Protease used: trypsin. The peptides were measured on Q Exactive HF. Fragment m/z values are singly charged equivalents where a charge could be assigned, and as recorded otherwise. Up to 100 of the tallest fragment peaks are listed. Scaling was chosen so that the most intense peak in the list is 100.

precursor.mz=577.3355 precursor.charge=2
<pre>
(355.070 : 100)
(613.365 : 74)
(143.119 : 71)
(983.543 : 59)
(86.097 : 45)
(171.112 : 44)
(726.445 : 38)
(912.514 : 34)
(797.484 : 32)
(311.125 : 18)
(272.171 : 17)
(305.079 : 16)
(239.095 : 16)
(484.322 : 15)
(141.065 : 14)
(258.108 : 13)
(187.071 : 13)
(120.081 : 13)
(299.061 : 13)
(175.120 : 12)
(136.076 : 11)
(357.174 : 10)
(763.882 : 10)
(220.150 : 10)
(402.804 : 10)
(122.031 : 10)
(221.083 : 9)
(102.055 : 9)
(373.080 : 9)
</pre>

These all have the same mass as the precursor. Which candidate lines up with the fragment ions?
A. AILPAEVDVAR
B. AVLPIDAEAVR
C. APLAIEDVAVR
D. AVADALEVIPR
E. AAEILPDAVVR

Best fit: D
Looking at matched b and y ions, we get 1 for A, 3 for B, 1 for C, 10 for D and 1 for E.

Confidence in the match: highly likely, 90%
Ion assignments: 175.120 -> y1; 272.171 -> y2; 484.322 -> y4; 613.365 -> y5; 726.445 -> y6; 797.484 -> y7; 912.514 -> y8; 983.543 -> y9; 171.112 -> b2; 357.174 -> b4; 143.119 -> a2; 187.071 -> internal AD; 258.108 -> internal ADA; 86.097 -> imm(L/I); 102.055 -> imm(E)